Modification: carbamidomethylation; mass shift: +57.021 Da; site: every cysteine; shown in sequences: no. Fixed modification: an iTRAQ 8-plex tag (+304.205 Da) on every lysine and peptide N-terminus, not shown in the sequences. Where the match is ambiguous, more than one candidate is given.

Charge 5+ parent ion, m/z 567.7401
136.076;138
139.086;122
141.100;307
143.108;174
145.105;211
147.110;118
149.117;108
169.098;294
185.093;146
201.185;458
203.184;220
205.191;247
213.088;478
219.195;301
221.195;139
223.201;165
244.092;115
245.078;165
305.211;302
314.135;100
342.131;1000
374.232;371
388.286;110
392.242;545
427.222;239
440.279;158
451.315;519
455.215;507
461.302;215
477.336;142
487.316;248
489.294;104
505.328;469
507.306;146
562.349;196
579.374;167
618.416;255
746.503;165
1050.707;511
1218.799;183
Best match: SIIKPAVPDEIIDQQQK [90%]
PTMs: only the fixed ones
Neutral mass: 2833.664 Da
Stretches of unproven order: P5-A6, V7-Q15
Peak annotations: 305.211 intact tag, 392.242 b1, 451.315 y1, 455.215 int. PDEI, 477.336 a2, 487.316 b2-H2O, 505.328 b2, 562.349 y2-NH3, 579.374 y2, 618.416 b3, 1050.707 b4, 1218.799 b6

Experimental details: The sample originates from Felis catus. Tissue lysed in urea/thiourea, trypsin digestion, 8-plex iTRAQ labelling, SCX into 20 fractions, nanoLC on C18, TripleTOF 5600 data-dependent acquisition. Sample details: time: 7 days post-infection. enzyme=trypsin. These spectra were measured on TripleTOF 5600.